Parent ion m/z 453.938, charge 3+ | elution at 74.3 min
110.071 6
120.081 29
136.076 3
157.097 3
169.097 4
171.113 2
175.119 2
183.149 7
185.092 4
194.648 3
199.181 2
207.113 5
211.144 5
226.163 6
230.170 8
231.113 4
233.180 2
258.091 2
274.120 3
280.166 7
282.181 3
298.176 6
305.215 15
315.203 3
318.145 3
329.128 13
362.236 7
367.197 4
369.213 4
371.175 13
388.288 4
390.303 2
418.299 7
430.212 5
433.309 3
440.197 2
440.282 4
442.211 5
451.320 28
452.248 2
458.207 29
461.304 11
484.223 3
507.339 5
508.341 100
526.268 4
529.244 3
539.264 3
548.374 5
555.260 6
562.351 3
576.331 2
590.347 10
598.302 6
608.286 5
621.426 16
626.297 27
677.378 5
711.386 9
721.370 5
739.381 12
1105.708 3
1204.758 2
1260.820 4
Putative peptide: SPIC[Carbamidomethyl]PALLGK[TMTpro]
Conf.: very strong
Chemical formula: C55[13C]7H107N13[15N]2O16S; Calculated mass: 1358.7916 Da; Explained intensity: 69%; Backbone bonds with an ion: 8 of 9; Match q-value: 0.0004; Order not fixed by the main ion series: S1-P2
Matched peaks: a2+ (157.097) | internal-PA (169.097) | internal-LG (171.113) | internal-PI-CO (183.149) | b2+ (185.092) | internal-PI (211.144) | y1++ (226.163) | internal-C[Carbamidomethyl]P (258.091) | internal-IC[Carbamidomethyl] (274.120) | b3-H2O+ (280.166) | internal-PAL (282.181) | b3+ (298.176) | tag ion (305.215) | internal-C[Carbamidomethyl]PA (329.128) | internal-PIC[Carbamidomethyl] (371.175) | a4+ (430.212) | y1-H2O+ (433.309) | b4-H2O+ (440.197) | internal-IC[Carbamidomethyl]PA (442.211) | y1+ (451.320) | b4+ (458.207) | y2+ (508.341) | internal-PIC[Carbamidomethyl]PA (539.264) | b5+ (555.260) | a6+ (598.302) | b6-H2O+ (608.286) | y3+ (621.426) | b6+ (626.297) | a7+ (711.386) | b7-H2O+ (721.370) | b7+ (739.381)

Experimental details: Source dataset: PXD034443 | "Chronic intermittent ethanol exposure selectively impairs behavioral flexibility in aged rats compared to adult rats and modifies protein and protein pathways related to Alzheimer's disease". Organism of origin: Rattus norvegicus. Sample conditions: material: hippocampus; time: young adult (8 weeks old at start); tmt mix: ethanol gavage and water gavage rats; fraction: 7. Proteolytic enzyme: trypsin. Source instrument: Q Exactive HF.